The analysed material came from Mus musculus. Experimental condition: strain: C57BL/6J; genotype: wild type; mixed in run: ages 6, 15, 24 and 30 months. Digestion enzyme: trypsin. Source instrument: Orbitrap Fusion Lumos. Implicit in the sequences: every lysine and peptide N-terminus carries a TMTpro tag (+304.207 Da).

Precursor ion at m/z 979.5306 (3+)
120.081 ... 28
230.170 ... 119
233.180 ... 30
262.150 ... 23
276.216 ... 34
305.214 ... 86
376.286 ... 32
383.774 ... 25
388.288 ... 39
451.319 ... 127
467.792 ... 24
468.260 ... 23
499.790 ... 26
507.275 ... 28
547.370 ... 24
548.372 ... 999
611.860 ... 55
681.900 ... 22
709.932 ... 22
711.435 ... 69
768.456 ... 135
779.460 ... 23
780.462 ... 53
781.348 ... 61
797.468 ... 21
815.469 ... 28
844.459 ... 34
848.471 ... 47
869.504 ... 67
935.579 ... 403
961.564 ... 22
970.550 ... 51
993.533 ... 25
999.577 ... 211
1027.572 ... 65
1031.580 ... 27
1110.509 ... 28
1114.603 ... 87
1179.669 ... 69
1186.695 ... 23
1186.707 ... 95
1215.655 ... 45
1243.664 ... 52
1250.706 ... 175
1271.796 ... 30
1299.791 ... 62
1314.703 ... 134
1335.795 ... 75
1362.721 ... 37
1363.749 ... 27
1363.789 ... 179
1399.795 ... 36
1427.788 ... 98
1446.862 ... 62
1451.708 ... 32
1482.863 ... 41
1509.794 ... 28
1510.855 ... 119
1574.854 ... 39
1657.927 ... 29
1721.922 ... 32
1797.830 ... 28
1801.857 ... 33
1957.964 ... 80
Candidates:
- M(ox)KDPM(ox)AIFFTSGTTGYPK - 99%
Mods: oxidation on M1 and oxidation on M5 | Chemical formula: C115[13C]21H213N23[15N]6O37S2 | Cleavages seen: 14 of 17 | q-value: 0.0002 | From protein: Acyl-coenzyme A synthetase ACSM1, mitochondrial (Acsm1, Q91VA0) | Residues: 213-230 | Precursor neutral mass: 2935.570 Da | Order taken from the database: M1-D3, P4-M5
Interpreted peaks: 120.081 imm. F; 305.214 intact tag; 451.319 y1; 548.372 y2; 711.435 y3; 768.456 y4; 869.504 y5; 935.579 b3-CH4SO; 970.550 y6; 999.577 b3; 1027.572 y7; 1114.603 y8; 1179.669 b5-CH4SO; 1215.655 y9; 1243.664 b5; 1250.706 b6-CH4SO; 1314.703 b6; 1362.721 y10; 1363.789 b7-CH4SO; 1399.795 a7; 1427.788 b7; 1509.794 y11; 1510.855 b8-CH4SO; 1574.854 b8; 1657.927 b9-CH4SO; 1721.922 b9